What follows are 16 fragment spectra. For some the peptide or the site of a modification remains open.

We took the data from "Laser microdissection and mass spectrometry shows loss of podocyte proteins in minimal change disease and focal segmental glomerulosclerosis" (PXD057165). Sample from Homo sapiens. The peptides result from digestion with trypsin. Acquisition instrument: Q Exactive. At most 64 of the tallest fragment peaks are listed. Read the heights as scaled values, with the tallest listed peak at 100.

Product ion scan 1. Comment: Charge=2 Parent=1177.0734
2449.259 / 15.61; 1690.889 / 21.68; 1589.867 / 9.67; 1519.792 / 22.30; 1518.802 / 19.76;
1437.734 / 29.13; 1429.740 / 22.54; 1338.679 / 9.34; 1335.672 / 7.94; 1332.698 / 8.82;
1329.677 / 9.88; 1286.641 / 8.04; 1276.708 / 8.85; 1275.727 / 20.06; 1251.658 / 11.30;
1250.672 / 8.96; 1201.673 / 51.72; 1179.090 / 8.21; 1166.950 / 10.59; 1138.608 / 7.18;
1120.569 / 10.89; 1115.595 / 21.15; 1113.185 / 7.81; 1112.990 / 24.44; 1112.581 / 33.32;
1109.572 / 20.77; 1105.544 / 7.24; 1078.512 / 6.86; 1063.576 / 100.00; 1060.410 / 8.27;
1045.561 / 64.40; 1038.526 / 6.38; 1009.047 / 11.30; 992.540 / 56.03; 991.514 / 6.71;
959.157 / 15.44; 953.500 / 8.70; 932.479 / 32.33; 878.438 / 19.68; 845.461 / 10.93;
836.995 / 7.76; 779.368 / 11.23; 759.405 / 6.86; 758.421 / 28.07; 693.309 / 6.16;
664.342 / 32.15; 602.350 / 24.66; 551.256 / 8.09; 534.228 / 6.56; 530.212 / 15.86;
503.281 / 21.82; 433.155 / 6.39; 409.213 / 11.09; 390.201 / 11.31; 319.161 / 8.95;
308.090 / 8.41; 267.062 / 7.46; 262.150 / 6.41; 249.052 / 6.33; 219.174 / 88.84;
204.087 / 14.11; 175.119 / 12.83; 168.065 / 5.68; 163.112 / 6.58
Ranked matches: {"ETTDTDTADQVIASFK[Formyl]VLAGDK": "40%", "something unlisted": "60%"}
Observed mass: 2352.132 Da
Fragment ions:
319.161	y3
390.201	y4
433.155	int(TDTD)
503.281	y5
530.212	b5-H2O
602.350	y6
992.540	y9
1045.561	y10-H2O
1060.410	b10-H2O
1063.576	y10
1275.727	y12
1518.802	y14
1519.792	y14 M+1
1690.889	y16

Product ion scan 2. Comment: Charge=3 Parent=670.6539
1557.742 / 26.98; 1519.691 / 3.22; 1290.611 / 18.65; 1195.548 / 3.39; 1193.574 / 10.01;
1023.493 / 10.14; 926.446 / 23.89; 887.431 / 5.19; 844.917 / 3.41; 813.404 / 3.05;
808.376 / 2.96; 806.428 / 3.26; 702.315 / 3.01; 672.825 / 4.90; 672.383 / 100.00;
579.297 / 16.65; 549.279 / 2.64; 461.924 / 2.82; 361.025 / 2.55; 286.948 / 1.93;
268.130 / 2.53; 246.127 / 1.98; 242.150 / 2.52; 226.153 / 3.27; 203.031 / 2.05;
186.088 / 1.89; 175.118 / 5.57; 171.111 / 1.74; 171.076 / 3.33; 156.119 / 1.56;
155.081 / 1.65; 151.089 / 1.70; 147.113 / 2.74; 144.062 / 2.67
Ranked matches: {"QGPP[Oxidation]GP[Oxidation]PGPP[Oxidation]GPP[Oxidation]SFP[Oxidation]GPHR": "15%", "QGP[Oxidation]PGPP[Oxidation]GPP[Oxidation]GPP[Oxidation]SFP[Oxidation]GPHR": "15%", "something unlisted": "70%"}
Observed mass: 2008.940 Da
Fragment ions for the leading candidate:
155.081	int(GP)
171.076	int(P[Oxidation]G)
175.118	y1
186.088	b2
268.130	int(GPP[Oxidation])
579.297	y5
702.315	b8-H2O
813.404	y7
926.446	y8
1023.493	y9
1193.574	y11
1290.611	y12
1557.742	y15

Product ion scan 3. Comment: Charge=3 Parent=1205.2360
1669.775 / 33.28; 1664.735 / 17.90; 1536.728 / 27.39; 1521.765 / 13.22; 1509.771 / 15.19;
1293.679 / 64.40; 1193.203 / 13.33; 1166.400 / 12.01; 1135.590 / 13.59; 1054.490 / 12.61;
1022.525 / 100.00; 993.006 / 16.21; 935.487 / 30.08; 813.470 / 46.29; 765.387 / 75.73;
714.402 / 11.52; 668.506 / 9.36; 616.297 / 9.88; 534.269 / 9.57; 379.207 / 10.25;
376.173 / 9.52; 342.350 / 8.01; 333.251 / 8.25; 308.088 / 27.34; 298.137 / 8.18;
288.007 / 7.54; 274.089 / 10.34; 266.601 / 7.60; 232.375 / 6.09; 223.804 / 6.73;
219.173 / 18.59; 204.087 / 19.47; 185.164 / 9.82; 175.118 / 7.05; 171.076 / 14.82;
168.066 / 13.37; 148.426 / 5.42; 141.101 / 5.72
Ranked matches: {"E[Methyl]VTK[Methyl]EVVTSEDGSDC[Carbamidomethyl]PEAMDLGTLSGIGTLDGFR": "15%", "EVTK[Methyl]E[Methyl]VVTSEDGSDC[Carbamidomethyl]PEAMDLGTLSGIGTLDGFR": "15%", "something unlisted": "70%"}
Observed mass: 3612.686 Da
Fragment ions for the leading candidate:
175.118	y1
298.137	int(PEA)
379.207	y3
714.402	b6
765.387	y7
813.470	b7
935.487	y9
1022.525	y10
1293.679	y13
1664.735	b15

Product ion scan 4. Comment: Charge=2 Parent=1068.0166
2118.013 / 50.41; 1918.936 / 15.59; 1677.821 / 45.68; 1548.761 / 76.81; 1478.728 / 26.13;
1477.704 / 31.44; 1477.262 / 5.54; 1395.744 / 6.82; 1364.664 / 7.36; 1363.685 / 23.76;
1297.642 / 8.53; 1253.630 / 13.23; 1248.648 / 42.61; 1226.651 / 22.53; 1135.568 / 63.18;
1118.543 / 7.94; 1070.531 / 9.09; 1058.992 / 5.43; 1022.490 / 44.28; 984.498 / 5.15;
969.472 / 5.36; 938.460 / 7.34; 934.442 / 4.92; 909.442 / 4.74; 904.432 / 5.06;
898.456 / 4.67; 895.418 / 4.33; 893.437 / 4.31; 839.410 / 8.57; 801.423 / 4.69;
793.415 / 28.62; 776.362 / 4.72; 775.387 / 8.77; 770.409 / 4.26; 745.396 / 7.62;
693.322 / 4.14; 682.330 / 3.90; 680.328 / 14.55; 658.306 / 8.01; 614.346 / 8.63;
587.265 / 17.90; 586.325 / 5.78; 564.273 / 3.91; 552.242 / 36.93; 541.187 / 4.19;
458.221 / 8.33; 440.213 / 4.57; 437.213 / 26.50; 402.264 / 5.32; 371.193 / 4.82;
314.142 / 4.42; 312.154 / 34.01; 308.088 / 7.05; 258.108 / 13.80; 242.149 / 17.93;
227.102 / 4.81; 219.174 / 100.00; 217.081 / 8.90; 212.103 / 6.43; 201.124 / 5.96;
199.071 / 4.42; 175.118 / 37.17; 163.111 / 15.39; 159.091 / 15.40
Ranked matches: {"DTLQEANDILNN[Deamidated]LKDFDR": "90%", "DTLQEANDILN[Deamidated]NLKDFDR": "10%"}
From protein: Laminin subunit gamma-1 (LAMC1, P11047) | Observed mass: 2134.019 Da
Fragment ions for the leading candidate:
175.118	y1
199.071	b2-H2O
217.081	b2
242.149	int(LQ)
258.108	int(QE)
312.154	b3-H2O
371.193	int(LQE)
437.213	y3
440.213	b4-H2O
458.221	b4
552.242	y4
587.265	b5
658.306	b6
680.328	y5
793.415	y6
839.410	y14(2+)
1022.490	y8
1058.992	parent-H2O(2+)
1118.543	y9-NH3
1135.568	y9
1248.648	y10
1363.685	y11
1477.704	y12
1548.761	y13
1677.821	y14
1918.936	y16

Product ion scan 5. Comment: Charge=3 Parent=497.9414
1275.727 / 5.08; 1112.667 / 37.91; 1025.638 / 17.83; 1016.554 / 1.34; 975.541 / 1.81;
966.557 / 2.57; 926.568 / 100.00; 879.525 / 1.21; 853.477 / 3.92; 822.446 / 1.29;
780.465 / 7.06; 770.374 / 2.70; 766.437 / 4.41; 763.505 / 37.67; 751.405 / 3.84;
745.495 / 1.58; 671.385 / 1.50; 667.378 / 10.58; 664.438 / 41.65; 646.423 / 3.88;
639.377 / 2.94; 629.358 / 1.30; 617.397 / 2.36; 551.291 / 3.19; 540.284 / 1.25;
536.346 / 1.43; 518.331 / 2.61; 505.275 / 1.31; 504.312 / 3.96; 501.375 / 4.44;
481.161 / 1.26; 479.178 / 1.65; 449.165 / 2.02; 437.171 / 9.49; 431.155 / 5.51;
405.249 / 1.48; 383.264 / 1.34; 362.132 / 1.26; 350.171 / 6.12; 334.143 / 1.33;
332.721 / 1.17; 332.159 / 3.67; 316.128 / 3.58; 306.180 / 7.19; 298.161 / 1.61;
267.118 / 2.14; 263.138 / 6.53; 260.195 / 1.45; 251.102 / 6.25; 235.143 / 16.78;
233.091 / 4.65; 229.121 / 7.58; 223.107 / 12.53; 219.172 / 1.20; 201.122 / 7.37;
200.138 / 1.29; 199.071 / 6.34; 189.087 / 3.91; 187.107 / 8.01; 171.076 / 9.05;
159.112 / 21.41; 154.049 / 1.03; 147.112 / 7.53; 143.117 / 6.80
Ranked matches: {"ESYSVYVYK[Methyl]VLK": "85%", "something unlisted": "15%"}
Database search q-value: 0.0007 | Observed mass: 1490.802 Da
Fragment ions:
147.112	y1
159.112	int(SV-CO)
187.107	int(SV)
189.087	a2
199.071	b2-H2O
223.107	int(SY-CO)
233.091	int(SY-H2O)
235.143	int(VY-CO)
251.102	int(SY)
260.195	y2
263.138	int(VY)
306.180	int(YK[Methyl])
332.159	int(YSV-H2O)
332.721	y5(2+)
350.171	int(YSV)
362.132	b3-H2O
405.249	int(VYK[Methyl])
449.165	b4-H2O
501.375	y4
518.331	int(YK[Methyl]VL)
629.358	y10-H2O(2+)
664.438	y5
763.505	y6
926.568	y7
1025.638	y8
1112.667	y9
1275.727	y10

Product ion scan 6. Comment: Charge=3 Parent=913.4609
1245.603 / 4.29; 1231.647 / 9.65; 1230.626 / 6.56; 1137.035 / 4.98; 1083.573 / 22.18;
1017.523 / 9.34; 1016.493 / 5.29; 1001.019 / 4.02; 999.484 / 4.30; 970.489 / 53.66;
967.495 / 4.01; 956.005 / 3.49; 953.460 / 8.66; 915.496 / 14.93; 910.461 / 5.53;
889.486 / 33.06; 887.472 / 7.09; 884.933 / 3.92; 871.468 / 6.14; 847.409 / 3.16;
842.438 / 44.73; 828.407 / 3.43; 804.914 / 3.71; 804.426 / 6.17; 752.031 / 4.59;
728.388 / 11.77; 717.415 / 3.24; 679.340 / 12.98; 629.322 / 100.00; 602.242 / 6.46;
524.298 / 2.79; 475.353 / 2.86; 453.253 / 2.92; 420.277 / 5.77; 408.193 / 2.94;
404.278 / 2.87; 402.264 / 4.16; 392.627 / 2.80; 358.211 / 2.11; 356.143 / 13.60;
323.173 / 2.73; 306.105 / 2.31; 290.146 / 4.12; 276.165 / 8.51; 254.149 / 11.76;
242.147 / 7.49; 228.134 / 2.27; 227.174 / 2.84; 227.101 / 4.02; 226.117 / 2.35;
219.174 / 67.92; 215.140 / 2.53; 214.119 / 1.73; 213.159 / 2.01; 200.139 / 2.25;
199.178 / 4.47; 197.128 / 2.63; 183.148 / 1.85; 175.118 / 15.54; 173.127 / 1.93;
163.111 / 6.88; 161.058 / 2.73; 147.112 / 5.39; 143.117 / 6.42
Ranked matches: {"EK[Methyl]PYFPIPEEYTFIQNVPLEDR": "30%", "E[Methyl]KPYFPIPEEYTFIQNVPLEDR": "10%", "something unlisted": "60%"}
Observed mass: 2737.361 Da
Fragment ions for the leading candidate:
175.118	y1
197.128	int(VP)
214.119	int(NV)
227.101	int(PE)
242.147	int(IQ)
254.149	b2-H2O
290.146	y2
356.143	int(PEE)
358.211	int(FPI)
629.322	y5
679.340	b5
728.388	y6
828.407	b13(2+)
842.438	y7
871.468	b7-H2O
884.933	b14(2+)
889.486	b7
953.460	y8-NH3
970.489	y8
1083.573	y9
1230.626	y10

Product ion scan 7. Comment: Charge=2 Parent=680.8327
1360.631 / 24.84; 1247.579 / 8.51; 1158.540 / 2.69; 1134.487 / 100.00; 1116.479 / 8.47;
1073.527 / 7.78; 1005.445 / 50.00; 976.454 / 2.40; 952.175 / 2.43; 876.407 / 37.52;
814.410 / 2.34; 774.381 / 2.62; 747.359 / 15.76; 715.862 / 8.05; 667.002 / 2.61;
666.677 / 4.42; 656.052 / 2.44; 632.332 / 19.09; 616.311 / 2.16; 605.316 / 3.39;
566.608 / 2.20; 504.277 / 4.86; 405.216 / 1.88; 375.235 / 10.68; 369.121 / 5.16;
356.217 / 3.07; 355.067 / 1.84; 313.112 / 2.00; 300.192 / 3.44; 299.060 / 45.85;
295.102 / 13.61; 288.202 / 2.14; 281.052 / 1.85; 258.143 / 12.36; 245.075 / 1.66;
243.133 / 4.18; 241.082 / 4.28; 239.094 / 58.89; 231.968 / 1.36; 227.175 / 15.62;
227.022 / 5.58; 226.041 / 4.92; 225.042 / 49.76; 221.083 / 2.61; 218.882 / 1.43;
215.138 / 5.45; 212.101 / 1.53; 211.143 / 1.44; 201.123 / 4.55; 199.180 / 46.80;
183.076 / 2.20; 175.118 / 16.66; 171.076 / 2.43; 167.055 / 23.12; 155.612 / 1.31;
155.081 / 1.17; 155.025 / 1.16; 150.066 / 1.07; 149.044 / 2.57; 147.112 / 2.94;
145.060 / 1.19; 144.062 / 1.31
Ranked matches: {"LLEEEN[Deamidated]QESLR": "99%"}
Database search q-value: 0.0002 | From protein: Nestin (NES, P48681) | Observed mass: 1359.651 Da
Fragment ions:
175.118	y1
199.180	a2
201.123	int(SL)
215.138	int(LE-CO)
227.175	b2
243.133	int(LE)
245.075	int(EN[Deamidated])
288.202	y2
356.217	b3
375.235	y3
504.277	y4
632.332	y5
747.359	y6
876.407	y7
1005.445	y8
1116.479	y9-H2O
1134.487	y9
1247.579	y10

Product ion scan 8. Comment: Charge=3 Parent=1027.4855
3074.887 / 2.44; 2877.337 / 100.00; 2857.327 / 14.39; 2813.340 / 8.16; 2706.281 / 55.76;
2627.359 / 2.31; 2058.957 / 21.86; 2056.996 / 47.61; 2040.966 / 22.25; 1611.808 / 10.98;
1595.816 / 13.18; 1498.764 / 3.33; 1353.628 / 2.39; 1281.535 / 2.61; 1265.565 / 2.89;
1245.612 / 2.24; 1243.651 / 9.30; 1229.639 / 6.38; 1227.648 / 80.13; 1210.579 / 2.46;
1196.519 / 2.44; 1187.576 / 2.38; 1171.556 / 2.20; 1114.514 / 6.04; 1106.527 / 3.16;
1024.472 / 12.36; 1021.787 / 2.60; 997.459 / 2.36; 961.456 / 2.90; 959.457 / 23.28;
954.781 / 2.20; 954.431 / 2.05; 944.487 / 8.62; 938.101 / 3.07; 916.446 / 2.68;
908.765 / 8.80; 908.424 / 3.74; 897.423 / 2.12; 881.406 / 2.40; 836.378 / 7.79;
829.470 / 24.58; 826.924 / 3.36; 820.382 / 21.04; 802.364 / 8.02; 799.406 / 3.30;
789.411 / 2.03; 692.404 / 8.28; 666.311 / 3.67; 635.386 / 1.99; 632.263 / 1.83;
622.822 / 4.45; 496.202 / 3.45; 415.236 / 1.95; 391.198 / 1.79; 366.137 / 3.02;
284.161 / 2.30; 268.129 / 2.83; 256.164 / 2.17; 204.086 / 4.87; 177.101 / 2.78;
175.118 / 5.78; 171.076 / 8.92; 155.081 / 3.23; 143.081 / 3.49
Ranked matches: {"GFP[Oxidation]GP[Oxidation]PGPDGLP[Oxidation]GSM[Oxidation]GPP[Oxidation]GTPSVDHGFLVTR": "20%", "GFP[Oxidation]GPP[Oxidation]GPDGLPGSM[Oxidation]GP[Oxidation]P[Oxidation]GTPSVDHGFLVTR": "15%", "something unlisted": "65%"}
Observed mass: 3079.435 Da
Fragment ions for the leading candidate:
143.081	int(P[Oxidation]G-CO)
155.081	int(PG)
171.076	int(P[Oxidation]G)
175.118	y1
177.101	a2
268.129	int(GP[Oxidation]P)
284.161	int(GLP[Oxidation])
415.236	y7(2+)
635.386	y5
692.404	y6
789.411	y15-H2O(2+)
826.924	y16(2+)
829.470	y7
944.487	y8
959.457	y29(3+)
1024.472	b11
1171.556	y23(2+)
1227.648	y11
1498.764	y14
1595.816	y15
2056.996	y20
2706.281	y27

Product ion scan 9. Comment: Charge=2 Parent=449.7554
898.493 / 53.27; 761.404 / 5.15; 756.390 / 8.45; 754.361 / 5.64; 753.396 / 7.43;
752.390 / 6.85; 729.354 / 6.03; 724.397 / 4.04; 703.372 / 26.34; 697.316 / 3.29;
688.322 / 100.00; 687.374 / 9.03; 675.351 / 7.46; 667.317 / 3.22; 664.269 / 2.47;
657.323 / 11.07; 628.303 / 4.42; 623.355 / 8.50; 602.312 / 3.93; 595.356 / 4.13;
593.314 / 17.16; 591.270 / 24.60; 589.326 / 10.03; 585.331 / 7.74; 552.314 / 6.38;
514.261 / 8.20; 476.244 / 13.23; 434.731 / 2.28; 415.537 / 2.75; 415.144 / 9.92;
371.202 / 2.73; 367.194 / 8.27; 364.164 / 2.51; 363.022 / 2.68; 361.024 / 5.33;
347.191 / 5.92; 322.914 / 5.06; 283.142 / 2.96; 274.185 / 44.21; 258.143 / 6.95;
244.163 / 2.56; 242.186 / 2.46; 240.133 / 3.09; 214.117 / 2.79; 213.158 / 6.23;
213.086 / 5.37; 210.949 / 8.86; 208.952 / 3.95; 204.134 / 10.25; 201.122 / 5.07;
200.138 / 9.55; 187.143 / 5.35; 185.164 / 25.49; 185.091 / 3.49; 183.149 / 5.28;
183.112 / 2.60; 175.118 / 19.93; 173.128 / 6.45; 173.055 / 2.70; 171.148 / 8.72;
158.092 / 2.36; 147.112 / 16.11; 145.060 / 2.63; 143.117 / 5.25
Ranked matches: {"K[Methyl]VYFAEK": "40%", "something unlisted": "60%"}
Observed mass: 897.496 Da
Fragment ions:
147.112	y1
242.186	b2
258.143	y2-H2O
347.191	y3
476.244	y4-H2O
552.314	b4
595.356	a5
623.355	b5
657.323	y5
724.397	a6
752.390	b6
756.390	y6
898.493	parent

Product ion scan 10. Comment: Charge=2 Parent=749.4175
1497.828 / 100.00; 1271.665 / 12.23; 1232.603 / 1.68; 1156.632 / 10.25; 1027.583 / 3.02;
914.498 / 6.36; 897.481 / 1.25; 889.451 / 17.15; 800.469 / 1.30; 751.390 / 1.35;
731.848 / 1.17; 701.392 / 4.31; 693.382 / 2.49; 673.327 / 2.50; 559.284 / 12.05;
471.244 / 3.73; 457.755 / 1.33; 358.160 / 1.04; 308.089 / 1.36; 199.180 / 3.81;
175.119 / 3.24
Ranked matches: {"IIDELNVK[Methyl]PEGTR": "90%"}
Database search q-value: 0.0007 | From protein: Collagen alpha-3(VI) chain (COL6A3, P12111) | Observed mass: 1496.820 Da
Fragment ions:
175.119	y1
199.180	a2
358.160	int(IDE)
457.755	y8(2+)
471.244	b4
559.284	y5
701.392	y6
800.469	y7
897.481	y8-NH3
914.498	y8
1027.583	y9
1156.632	y10
1271.665	y11
1497.828	parent

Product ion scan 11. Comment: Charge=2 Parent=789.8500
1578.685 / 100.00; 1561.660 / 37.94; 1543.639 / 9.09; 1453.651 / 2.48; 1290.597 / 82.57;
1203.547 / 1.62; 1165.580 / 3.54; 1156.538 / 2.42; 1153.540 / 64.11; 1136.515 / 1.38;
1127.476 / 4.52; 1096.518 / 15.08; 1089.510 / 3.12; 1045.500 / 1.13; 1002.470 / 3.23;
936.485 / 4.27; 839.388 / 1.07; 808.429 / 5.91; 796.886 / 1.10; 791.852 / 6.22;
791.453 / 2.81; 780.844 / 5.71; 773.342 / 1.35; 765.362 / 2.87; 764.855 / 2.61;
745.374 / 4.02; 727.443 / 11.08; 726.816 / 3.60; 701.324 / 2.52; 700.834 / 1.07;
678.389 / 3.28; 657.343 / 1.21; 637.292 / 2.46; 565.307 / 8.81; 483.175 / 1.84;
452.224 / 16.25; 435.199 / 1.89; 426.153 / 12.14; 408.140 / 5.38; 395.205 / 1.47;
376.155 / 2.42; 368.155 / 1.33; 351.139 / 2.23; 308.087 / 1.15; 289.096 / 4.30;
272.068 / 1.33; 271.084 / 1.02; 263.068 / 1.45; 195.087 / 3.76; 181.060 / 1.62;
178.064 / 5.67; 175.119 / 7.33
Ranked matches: no confident match
Observed mass: 1577.685 Da

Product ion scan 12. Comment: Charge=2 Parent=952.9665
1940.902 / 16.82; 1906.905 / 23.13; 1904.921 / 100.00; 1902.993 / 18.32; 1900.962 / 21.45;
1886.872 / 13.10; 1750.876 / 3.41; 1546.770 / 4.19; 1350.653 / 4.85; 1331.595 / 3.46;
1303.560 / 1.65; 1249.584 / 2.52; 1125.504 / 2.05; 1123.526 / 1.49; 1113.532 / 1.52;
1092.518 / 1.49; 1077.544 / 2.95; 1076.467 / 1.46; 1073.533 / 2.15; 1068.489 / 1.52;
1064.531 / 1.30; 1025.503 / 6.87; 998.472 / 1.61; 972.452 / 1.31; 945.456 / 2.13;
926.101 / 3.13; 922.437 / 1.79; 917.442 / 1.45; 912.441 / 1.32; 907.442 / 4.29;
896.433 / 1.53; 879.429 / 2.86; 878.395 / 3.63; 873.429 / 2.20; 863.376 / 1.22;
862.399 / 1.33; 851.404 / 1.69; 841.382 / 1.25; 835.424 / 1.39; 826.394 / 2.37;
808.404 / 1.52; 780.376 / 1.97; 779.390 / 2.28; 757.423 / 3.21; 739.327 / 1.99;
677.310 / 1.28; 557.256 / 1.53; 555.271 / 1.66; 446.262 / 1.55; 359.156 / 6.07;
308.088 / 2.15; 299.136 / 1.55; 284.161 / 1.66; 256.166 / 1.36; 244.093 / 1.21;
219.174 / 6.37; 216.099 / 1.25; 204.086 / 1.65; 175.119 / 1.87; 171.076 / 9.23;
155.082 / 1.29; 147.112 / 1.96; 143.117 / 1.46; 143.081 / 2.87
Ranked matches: {"KDDPVTNLN[Deamidated]NAFEVAEK": "60%", "KDDPVTN[Deamidated]LNNAFEVAEK": "15%", "something unlisted": "25%"}
Observed mass: 1903.918 Da
Fragment ions for the leading candidate:
147.112	y1
359.156	b3
446.262	y4
555.271	b5
907.442	y8
998.472	b9
1249.584	y11
1350.653	y12
1546.770	y14
1904.921	parent

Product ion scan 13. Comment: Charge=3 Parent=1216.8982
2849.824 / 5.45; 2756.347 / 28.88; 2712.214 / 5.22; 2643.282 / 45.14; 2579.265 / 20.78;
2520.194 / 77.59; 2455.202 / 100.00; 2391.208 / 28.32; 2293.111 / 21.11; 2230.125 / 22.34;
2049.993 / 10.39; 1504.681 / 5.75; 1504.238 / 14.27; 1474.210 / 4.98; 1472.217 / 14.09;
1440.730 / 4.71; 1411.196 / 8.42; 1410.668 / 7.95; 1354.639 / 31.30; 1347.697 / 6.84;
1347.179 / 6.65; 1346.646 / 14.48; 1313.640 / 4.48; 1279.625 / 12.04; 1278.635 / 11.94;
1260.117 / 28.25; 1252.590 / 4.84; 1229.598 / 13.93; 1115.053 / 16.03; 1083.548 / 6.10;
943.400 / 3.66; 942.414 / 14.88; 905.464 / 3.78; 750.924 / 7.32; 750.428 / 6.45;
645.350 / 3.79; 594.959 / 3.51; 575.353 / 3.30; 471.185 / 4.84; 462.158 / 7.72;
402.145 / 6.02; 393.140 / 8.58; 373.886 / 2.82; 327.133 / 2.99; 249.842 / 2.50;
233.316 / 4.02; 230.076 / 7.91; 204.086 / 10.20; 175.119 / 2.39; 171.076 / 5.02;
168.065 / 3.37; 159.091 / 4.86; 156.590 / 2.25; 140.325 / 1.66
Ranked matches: none found
Observed mass: 3647.673 Da

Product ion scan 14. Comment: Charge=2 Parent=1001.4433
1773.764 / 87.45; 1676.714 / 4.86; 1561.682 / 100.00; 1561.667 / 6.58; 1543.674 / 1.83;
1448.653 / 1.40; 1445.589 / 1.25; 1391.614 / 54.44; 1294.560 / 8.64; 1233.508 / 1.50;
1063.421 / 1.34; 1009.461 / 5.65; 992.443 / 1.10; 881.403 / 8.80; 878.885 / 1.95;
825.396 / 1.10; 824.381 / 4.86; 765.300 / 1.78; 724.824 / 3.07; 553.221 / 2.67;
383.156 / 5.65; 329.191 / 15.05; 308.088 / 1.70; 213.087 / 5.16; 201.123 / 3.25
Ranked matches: {"DIPDP[Oxidation]GPP[Oxidation]GDQGPP[Oxidation]GP[Oxidation]DGPR": "35%", "DIPDP[Oxidation]GPP[Oxidation]GDQGP[Oxidation]P[Oxidation]GPDGPR": "35%", "something unlisted": "30%"}
Observed mass: 2000.872 Da
Fragment ions for the leading candidate:
201.123	a2
213.087	int(PD)
329.191	y3
383.156	int(PDP[Oxidation]G)
553.221	int(P[Oxidation]GPP[Oxidation]GD)
724.824	y15(2+)
824.381	y8
878.885	y18-NH3(2+)
881.403	y9
992.443	parent-H2O(2+)
1009.461	y10
1294.560	y13
1391.614	y14
1445.589	b15
1448.653	y15
1543.674	y16-H2O
1561.682	y16
1676.714	y17
1773.764	y18

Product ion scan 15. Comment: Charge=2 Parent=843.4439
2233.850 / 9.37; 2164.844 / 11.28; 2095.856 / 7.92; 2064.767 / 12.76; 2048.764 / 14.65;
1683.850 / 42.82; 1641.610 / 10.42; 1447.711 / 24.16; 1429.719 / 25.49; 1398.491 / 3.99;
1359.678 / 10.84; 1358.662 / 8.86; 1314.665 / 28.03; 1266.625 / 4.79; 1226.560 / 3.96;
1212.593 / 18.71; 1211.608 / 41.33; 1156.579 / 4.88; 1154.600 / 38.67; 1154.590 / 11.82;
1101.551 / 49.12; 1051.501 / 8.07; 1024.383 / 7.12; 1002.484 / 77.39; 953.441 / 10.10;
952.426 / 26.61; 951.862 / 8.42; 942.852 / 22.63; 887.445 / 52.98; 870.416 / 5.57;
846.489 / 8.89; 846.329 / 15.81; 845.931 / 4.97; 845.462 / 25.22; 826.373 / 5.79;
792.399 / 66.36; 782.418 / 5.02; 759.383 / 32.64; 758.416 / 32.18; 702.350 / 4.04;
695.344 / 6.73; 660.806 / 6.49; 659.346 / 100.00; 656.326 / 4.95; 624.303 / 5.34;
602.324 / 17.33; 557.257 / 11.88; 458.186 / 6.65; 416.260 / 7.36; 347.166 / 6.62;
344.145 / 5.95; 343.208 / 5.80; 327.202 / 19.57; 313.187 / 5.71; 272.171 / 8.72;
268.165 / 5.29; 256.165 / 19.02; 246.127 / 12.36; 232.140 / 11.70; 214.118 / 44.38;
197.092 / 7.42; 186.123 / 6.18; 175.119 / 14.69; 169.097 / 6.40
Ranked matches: {"WGKVNVDEVGGEALGR": "90%"}
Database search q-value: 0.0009 | From protein: Hemoglobin subunit beta (HBB, P68871) | Observed mass: 1684.873 Da | Peptide ends: one end was not made by the enzyme
Fragment ions:
175.119	y1
214.118	int(VGG)
232.140	y2
313.187	int(VNV)
344.145	int(VDE)
416.260	y4
458.186	int(NVDE)
602.324	y6
659.346	y7
758.416	y8
1002.484	y10
1101.551	y11
1314.665	y13

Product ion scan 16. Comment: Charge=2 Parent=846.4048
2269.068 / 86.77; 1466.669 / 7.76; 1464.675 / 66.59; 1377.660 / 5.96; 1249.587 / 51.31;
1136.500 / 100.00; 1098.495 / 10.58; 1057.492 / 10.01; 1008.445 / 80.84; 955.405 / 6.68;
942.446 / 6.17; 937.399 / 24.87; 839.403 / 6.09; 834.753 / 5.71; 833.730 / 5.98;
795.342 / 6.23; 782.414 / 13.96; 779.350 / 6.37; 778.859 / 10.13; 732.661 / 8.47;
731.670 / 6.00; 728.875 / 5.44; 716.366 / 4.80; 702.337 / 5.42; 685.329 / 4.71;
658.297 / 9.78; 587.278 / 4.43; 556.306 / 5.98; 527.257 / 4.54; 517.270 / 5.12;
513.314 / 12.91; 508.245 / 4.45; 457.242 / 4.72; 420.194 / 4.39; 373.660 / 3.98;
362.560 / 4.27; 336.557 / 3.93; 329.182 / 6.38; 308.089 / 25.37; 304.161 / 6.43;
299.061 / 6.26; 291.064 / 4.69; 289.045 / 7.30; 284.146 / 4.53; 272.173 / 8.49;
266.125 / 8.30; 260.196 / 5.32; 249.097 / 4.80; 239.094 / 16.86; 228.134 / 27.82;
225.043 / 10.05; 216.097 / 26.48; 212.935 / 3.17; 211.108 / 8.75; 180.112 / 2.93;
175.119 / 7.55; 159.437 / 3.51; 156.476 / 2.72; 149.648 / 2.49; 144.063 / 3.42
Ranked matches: {"VQSQLQAM[Dioxidation]QENVER": "90%"}
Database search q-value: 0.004 | From protein: Laminin subunit alpha-5 (LAMA5, O15230) | Observed mass: 1690.795 Da
Fragment ions:
175.119	y1
211.108	b2-NH3
216.097	int(QS)
228.134	b2
304.161	y2
329.182	int(SQL)
457.242	int(QSQL)
517.270	y4
556.306	b5
937.399	y7
1008.445	y8
1136.500	y9
1249.587	y10
1377.660	y11
1464.675	y12